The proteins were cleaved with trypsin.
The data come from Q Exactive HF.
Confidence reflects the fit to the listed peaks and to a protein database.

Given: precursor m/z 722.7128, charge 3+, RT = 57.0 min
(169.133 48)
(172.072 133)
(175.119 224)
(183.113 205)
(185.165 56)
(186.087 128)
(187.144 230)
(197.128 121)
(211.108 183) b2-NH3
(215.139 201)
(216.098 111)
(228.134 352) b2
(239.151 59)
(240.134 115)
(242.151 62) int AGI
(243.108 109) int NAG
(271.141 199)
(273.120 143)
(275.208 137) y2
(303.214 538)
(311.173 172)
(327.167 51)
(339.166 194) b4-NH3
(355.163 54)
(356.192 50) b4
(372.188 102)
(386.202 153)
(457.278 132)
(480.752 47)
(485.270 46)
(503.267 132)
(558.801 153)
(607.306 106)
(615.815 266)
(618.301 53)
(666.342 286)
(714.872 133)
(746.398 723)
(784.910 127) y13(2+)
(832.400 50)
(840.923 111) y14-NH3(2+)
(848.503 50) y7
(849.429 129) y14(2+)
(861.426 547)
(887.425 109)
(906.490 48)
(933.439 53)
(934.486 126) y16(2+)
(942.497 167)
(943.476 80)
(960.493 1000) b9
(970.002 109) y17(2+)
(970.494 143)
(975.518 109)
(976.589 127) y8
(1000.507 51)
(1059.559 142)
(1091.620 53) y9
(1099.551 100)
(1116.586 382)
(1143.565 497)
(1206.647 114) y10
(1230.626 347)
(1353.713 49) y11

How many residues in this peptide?
Its length is 19 residues.

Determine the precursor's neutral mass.
2165.117 Da, the result of (m/z minus 1.00728) times 3.

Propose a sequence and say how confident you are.
LNAGIETNFDDKFNALQKK
Match probability: 99%

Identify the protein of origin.
MIB/HERC2 domain-containing protein (DPMN_061406, A0A9D4C7D6), residues 141 to 159 (not unique: other genes encoding it, 1).

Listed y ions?
y2, y7, y8, y9, y10, y11, y13, y14, y16 and y17.